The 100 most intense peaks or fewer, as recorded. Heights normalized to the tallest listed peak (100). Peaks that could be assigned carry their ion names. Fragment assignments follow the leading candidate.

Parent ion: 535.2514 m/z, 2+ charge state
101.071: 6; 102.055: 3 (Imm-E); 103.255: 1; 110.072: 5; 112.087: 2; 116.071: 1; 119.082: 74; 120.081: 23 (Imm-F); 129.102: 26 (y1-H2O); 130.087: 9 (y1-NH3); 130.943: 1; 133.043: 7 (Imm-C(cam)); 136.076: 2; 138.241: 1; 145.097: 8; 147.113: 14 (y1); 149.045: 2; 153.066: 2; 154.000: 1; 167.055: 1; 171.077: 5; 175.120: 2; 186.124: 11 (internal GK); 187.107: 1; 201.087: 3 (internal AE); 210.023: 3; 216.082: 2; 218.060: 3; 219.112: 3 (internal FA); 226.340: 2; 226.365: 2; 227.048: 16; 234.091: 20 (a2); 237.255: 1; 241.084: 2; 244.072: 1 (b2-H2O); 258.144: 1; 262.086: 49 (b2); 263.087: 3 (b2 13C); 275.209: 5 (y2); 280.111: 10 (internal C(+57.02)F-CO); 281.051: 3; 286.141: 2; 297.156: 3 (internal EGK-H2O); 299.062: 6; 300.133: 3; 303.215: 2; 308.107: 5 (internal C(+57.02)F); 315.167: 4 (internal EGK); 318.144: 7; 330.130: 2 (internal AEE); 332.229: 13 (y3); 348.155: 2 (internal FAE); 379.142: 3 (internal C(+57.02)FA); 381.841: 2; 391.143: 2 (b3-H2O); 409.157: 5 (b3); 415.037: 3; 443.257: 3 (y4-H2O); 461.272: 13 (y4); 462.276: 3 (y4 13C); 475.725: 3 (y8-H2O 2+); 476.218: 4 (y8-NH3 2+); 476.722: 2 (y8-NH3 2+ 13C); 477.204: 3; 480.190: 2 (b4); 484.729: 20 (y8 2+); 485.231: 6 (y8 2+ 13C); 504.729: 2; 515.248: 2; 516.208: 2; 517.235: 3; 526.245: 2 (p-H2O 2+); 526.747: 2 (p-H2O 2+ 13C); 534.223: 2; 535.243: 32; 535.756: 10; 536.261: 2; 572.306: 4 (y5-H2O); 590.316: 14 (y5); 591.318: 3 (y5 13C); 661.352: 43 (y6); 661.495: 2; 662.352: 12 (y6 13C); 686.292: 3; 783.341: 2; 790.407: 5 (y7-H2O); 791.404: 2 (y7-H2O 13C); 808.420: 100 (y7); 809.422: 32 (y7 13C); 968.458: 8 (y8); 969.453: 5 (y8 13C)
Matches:
* TC(+57.02)FAEEGKK - firm, 99%
Modifications: carbamidomethylation on C2 | Formula: C45H72N12O16S | Error: -2.6 ppm | Backbone bonds with an ion: 8 of 8 | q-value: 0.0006 | Observed mass: 1068.488 Da | Cleavage: one end was not made by the enzyme | Residues the ladder does not order: none

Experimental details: Biological source: Homo sapiens. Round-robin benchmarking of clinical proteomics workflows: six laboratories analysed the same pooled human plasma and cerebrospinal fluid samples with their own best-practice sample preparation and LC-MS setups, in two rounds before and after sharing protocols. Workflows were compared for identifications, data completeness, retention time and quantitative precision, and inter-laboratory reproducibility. The proteins had been digested by trypsin. The data were collected using HCD fragmentation.